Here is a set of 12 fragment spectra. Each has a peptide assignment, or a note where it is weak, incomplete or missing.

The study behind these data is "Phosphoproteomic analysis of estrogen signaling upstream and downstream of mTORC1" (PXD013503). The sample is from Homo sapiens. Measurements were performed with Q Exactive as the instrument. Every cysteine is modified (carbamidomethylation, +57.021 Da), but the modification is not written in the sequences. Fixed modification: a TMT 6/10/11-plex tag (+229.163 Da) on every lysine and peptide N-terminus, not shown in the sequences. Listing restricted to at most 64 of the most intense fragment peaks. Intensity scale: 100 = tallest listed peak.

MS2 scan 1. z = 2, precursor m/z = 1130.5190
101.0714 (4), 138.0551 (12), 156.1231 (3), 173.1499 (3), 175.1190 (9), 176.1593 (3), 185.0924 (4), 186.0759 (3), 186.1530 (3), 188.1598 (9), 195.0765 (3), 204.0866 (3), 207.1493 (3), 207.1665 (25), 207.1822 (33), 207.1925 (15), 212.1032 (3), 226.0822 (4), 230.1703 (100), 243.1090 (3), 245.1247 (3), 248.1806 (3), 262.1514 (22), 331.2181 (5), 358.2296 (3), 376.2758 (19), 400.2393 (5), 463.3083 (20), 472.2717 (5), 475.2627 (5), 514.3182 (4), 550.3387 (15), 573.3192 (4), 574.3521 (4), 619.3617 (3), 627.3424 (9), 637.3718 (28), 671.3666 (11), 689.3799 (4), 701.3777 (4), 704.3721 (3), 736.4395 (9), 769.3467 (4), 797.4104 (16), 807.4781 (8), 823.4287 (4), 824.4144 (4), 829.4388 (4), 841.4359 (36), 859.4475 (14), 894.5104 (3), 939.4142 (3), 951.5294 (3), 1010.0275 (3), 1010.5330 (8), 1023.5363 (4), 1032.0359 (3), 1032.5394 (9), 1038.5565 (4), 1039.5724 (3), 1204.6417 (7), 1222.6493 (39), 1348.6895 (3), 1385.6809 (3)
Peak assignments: no assignments
Rank 1: none found
Measured neutral mass: 2259.023 Da

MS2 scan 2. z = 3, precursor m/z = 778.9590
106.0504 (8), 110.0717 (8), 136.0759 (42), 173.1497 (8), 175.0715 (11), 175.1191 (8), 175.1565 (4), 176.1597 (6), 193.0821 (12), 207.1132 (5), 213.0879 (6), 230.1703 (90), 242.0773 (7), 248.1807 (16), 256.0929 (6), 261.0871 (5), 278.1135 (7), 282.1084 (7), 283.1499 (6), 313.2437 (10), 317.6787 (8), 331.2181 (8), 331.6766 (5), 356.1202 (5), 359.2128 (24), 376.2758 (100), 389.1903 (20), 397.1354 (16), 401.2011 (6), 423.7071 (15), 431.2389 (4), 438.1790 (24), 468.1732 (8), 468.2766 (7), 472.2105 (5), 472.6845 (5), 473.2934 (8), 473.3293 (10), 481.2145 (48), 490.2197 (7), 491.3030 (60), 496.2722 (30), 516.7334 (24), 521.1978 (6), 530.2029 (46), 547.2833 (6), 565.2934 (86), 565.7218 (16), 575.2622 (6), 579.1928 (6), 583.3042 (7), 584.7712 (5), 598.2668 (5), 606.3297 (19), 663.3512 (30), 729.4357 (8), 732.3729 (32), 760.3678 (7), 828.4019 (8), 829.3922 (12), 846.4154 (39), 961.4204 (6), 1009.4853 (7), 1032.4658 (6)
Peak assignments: 376.2758: y1, 491.3030: y2, 606.3297: y3, 663.3512: y4, 359.2128: b1, 496.2722: b2, 438.1790: b5 2+, 579.1928: b7 2+, 473.2934: y2-H2O, 732.3729: y5-H3PO4, 846.4154: y6-H3PO4, 423.7071: y6-H3PO4 2+, 1009.4853: y7-H3PO4, 565.2934: b3-H3PO4, 283.1499: b3-H3PO4 2+, 331.6766: b4-H3PO4 2+, 389.1903: b5-H3PO4 2+, 530.2029: b7-H3PO4 2+, 565.7218: b8-H3PO4 2+, 331.2181: a1, 468.2766: a2, 213.0879: internal-PD, 278.1135: internal-YN, 110.0717: Imm-H, 136.0759: Imm-Y, 230.1703: tag ion
Rank 1: EHS(ph)PDS(ph)DAYNS(ph)GDDK
Match confidence: near certain
Measured neutral mass: 2333.855 Da

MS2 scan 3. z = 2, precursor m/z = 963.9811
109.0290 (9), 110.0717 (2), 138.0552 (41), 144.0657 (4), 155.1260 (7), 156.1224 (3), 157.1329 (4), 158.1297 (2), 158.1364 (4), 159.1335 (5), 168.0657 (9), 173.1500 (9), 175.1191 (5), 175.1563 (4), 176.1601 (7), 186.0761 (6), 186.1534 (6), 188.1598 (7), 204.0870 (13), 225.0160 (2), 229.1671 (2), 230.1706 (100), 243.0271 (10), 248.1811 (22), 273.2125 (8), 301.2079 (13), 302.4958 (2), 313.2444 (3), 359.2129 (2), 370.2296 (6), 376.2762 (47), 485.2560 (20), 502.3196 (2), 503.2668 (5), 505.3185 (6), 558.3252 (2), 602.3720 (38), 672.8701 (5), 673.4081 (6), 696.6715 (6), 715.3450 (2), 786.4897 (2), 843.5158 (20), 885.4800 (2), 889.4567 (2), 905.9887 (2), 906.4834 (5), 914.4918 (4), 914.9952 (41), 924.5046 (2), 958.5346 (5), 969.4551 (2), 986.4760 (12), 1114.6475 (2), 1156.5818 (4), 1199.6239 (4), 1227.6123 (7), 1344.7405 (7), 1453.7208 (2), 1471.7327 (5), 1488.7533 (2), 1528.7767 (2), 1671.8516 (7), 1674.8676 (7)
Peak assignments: 376.2762: y1, 505.3185: y2, 602.3720: y3, 673.4081: y4, 786.4897: y5, 843.5158: y6, 958.5346: y7, 1114.6475: y8, 1344.7405: y10, 672.8701: y10 2+, 301.2079: b1, 1528.7767: y12-H3PO4, 370.2296: b2-H3PO4, 485.2560: b3-H3PO4, 715.3450: b5-H3PO4, 986.4760: b7-H3PO4, 1156.5818: b9-H3PO4, 1227.6123: b10-H3PO4, 1453.7208: b12-H3PO4, 273.2125: a1, 914.9952: parent-H3PO4 2+, 230.1706: tag ion
Rank 1: AS(ph)DTERDGLAPEK
Match confidence: near certain
Measured neutral mass: 1925.948 Da

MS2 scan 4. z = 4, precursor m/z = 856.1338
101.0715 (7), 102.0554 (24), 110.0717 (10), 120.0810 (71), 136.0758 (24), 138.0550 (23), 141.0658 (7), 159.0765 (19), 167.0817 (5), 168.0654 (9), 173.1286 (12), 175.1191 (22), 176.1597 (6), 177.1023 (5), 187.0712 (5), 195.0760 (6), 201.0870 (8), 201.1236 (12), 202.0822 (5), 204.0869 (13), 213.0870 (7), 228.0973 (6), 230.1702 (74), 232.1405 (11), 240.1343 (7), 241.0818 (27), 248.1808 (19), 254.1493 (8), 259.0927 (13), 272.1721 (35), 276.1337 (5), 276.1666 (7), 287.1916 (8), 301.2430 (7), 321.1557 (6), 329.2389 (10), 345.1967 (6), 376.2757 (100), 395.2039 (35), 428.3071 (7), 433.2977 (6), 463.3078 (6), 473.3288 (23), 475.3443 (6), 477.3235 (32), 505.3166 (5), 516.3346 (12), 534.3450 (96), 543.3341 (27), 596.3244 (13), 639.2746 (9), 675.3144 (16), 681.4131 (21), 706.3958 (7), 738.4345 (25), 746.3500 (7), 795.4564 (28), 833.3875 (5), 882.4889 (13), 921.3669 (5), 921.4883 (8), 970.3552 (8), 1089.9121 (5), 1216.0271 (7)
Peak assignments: no assignments
Rank 1: none found
Measured neutral mass: 3420.506 Da

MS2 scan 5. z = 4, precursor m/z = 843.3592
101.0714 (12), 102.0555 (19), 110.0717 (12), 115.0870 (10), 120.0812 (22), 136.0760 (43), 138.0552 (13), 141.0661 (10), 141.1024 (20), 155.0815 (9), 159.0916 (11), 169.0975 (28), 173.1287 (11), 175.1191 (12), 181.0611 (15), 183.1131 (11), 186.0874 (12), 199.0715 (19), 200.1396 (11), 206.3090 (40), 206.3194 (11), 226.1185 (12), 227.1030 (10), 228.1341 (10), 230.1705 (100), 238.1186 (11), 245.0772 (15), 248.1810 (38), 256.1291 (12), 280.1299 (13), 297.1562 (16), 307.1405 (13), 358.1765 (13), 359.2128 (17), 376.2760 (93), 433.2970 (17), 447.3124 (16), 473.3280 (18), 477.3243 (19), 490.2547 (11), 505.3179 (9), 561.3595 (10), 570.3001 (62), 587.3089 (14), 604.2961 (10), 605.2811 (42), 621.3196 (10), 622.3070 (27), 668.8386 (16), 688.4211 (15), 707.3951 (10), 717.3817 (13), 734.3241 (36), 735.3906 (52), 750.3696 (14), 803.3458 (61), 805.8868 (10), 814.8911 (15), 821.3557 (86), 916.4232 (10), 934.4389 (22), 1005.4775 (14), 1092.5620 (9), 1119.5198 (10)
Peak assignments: no assignments
Rank 1: unassigned
Measured neutral mass: 3369.408 Da

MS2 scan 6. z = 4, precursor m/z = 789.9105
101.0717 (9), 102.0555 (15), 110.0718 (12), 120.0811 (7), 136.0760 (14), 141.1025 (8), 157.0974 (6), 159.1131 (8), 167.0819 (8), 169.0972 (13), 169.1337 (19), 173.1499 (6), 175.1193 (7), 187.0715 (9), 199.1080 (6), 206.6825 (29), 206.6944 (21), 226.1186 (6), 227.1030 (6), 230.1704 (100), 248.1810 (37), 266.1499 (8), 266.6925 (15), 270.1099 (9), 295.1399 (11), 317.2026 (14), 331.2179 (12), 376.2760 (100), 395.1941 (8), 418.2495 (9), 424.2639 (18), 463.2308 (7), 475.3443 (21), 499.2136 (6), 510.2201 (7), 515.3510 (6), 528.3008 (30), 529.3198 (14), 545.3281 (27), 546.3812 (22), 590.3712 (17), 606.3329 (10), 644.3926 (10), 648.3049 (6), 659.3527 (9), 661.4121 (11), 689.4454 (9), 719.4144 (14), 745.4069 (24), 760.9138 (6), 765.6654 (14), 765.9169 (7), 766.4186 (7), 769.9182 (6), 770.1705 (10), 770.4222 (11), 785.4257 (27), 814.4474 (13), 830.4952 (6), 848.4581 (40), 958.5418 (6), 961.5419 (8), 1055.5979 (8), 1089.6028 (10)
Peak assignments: 376.2760: y1, 266.6925: y2 2+, 331.2179: y3 2+, 424.2639: y5 2+, 545.3281: y7 2+, 745.4069: y11 2+, 317.2026: b1, 418.2495: b2, 606.3329: b4, 719.4144: b5, 848.4581: b6, 961.5419: b7, 1089.6028: b8, 515.3510: y2-NH3, 644.3926: y3-NH3, 830.4952: y5-NH3, 101.0717: Imm-Q, 102.0555: Imm-E, 230.1704: tag ion
Rank 1: STSTLEIQPSRAS(ph)PTSDIESVERK
Match confidence: very likely
Runners-up: STSTLEIQPS(ph)RASPTSDIESVERK, long shot
Measured neutral mass: 3155.613 Da

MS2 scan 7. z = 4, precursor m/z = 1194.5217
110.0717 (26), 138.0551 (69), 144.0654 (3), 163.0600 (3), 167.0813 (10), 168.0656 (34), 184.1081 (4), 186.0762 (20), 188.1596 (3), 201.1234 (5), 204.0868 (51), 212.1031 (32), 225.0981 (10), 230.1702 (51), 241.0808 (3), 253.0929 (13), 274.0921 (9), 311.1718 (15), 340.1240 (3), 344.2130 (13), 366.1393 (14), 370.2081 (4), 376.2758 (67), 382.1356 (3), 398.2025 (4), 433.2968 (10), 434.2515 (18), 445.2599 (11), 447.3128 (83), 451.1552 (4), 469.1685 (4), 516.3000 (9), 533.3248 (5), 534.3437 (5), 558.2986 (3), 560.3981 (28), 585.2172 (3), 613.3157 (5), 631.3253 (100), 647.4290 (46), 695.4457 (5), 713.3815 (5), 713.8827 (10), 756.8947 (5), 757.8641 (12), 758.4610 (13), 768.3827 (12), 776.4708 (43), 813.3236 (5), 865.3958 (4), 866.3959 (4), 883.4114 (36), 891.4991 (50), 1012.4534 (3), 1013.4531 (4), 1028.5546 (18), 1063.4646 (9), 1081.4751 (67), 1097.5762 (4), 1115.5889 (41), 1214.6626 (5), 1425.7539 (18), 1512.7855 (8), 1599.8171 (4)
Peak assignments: no assignments
Rank 1: none found
Measured neutral mass: 4774.058 Da

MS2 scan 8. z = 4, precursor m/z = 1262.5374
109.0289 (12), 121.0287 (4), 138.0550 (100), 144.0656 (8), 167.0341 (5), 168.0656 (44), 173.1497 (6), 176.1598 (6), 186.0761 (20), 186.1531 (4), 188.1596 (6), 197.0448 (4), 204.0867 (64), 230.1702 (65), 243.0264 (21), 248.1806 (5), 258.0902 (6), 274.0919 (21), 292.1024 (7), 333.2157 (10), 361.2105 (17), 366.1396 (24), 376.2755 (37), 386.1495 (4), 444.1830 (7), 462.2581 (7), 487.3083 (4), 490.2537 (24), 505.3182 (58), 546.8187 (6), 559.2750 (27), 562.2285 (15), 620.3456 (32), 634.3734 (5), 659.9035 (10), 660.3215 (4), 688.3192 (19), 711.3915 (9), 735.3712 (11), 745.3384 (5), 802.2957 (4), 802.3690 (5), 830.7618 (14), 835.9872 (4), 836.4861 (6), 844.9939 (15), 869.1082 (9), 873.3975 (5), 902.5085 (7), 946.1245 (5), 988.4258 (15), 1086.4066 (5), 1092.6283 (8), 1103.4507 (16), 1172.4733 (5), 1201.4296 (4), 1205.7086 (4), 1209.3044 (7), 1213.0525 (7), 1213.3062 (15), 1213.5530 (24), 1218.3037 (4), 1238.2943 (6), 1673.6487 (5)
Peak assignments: 376.2755: y1, 505.3182: y2, 620.3456: y3, 735.3712: y4, 1092.6283: y5, 546.8187: y5 2+, 1205.7086: y6, 659.9035: y7 2+, 844.9939: y10 2+, 902.5085: y11 2+, 711.3915: y14 3+, 946.1245: y20 3+, 361.2105: b1, 490.2537: b2, 1086.4066: b8, 1201.4296: b9, 487.3083: y2-H2O, 835.9872: y10-H2O 2+, 836.4861: y10-NH3 2+, 559.2750: b3-H3PO4, 688.3192: b4-H3PO4, 745.3384: b5-H3PO4, 873.3975: b7-H3PO4, 988.4258: b8-H3PO4, 1103.4507: b9-H3PO4, 333.2157: a1, 462.2581: a2, 444.1830: internal-DRGD, 230.1702: tag ion
Rank 1: MES(ph)EGGADDS(ph)AEEGDLLDDDDN(deam)EDRGDDQLELIKDDEK with an M+1 precursor
Match confidence: toss-up
Runners-up: MES(ph)EGGADDS(ph)AEEGDLLDDDDNEDRGDDQLELIKDDEK with an M+2 precursor, long shot
Measured neutral mass: 5046.120 Da (M+1 peak)

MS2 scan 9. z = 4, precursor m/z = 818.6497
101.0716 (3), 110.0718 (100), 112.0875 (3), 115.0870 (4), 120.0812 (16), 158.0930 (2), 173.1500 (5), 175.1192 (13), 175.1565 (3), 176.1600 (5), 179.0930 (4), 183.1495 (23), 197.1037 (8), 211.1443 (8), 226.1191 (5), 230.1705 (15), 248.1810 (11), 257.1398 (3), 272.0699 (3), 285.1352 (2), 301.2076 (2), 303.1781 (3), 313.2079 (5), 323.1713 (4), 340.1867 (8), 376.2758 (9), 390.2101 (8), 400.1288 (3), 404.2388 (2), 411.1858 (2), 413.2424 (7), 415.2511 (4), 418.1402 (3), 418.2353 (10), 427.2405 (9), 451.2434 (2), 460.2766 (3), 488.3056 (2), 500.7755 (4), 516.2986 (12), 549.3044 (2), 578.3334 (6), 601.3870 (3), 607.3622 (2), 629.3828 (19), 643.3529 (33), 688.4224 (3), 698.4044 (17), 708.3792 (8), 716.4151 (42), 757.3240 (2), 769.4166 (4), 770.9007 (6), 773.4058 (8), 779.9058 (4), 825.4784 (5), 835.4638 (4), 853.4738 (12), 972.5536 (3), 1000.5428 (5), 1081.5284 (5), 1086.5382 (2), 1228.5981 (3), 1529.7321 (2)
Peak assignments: no assignments
Rank 1: unknown
Measured neutral mass: 3270.570 Da

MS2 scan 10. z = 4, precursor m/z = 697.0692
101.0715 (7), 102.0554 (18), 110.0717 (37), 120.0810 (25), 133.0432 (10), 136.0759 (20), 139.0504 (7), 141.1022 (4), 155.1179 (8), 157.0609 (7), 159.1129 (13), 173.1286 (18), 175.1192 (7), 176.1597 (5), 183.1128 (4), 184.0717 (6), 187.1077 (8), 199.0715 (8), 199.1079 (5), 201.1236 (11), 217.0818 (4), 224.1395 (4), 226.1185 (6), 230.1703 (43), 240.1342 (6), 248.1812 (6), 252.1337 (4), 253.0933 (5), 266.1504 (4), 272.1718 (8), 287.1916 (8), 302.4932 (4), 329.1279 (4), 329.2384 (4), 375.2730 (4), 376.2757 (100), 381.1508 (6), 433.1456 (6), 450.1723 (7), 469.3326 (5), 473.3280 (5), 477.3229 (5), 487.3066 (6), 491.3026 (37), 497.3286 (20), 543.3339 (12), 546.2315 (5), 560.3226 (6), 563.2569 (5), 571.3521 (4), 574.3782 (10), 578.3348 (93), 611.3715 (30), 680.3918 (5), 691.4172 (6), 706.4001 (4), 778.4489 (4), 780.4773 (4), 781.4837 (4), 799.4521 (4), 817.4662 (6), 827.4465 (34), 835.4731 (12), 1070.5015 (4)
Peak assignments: no assignments
Rank 1: not identified
Measured neutral mass: 2784.248 Da

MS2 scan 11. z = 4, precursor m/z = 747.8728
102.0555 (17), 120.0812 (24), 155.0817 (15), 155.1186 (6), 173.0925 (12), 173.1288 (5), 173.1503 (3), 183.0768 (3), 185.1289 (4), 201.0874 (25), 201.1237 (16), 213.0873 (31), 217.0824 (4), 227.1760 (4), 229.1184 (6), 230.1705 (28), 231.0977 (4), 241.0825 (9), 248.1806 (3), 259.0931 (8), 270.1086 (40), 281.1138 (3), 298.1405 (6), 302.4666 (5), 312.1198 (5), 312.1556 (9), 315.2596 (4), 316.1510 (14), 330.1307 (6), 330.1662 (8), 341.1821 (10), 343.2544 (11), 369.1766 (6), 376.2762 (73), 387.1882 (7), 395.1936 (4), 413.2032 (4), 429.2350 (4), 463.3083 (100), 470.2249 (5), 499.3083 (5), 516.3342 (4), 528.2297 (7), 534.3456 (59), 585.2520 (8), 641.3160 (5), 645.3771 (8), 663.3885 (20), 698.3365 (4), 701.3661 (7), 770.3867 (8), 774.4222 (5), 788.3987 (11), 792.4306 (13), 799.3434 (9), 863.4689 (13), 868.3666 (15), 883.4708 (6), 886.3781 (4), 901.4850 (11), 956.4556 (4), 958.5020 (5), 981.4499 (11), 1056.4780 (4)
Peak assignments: no assignments
Rank 1: no peptide assigned
Measured neutral mass: 2987.462 Da

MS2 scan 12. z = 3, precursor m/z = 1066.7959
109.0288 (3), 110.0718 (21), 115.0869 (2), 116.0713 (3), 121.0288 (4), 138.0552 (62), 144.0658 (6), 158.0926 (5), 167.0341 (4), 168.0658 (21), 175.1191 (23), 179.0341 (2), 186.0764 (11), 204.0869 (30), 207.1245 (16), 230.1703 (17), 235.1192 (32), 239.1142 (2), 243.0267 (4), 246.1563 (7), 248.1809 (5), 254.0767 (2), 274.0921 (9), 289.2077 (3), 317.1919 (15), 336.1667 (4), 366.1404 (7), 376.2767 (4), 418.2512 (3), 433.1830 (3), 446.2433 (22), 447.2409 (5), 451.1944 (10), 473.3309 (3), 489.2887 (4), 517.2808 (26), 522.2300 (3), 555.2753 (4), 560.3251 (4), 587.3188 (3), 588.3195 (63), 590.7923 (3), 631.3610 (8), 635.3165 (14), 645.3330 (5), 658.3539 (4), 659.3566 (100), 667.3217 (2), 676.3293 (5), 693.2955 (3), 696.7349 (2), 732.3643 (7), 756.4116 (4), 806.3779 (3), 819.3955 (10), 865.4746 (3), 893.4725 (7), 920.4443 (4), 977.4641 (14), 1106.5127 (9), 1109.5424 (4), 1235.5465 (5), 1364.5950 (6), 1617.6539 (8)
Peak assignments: no assignments
Rank 1: no confident match
Measured neutral mass: 3197.366 Da